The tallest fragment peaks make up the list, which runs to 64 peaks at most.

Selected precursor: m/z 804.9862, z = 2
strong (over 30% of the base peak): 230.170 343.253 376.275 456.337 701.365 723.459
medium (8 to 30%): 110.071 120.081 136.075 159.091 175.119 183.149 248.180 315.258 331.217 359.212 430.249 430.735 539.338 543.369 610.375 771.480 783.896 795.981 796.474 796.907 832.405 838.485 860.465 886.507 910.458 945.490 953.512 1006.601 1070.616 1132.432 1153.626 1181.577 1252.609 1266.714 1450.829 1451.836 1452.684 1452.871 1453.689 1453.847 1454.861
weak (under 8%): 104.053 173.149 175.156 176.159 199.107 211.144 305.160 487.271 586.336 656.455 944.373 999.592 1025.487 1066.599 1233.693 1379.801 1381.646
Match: (tmt)-IISLDDLAYK(tmt)
Reliability: near certain, 99%
Modifications: a TMT 6/10/11-plex tag on the N-terminus and a TMT 6/10/11-plex tag on K10; Calculated monoisotopic mass: 1607.9540 Da; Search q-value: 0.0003; Neutral mass: 1607.958 Da; Cleavage: one end was not made by the enzyme; Residues the ladder does not order: none
Labelled peaks: y1 +K(tmt) = 376.275, y2 +Y = 539.338, y3 +A = 610.375, y4 +L = 723.459, y5 +D = 838.485, y6 +D = 953.512, y7 +L = 1066.599, y8 +S = 1153.626, y9 +I = 1266.714, b1 +(tmt)-I = 343.253, b2 +I = 456.337, b3 +S = 543.369, b4 +L = 656.455, b5 +D = 771.480, b6 +D = 886.507, b7 +L = 999.592, b9 +AY = 1233.693, a1 = 315.258, precursor-H2O²⁺ = 795.981, precursor-NH3²⁺ = 796.474, Y immonium = 136.075, tag ion = 230.170

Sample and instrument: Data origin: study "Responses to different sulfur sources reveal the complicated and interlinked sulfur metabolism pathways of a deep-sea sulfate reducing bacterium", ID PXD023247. Source organism: Oceanidesulfovibrio marinus. Experimental condition: run type: fraction series; strain: CS1; material: cells. Protease for the digest: trypsin. The fragmentation method was HCD, and the measurements were made on Q Exactive Plus.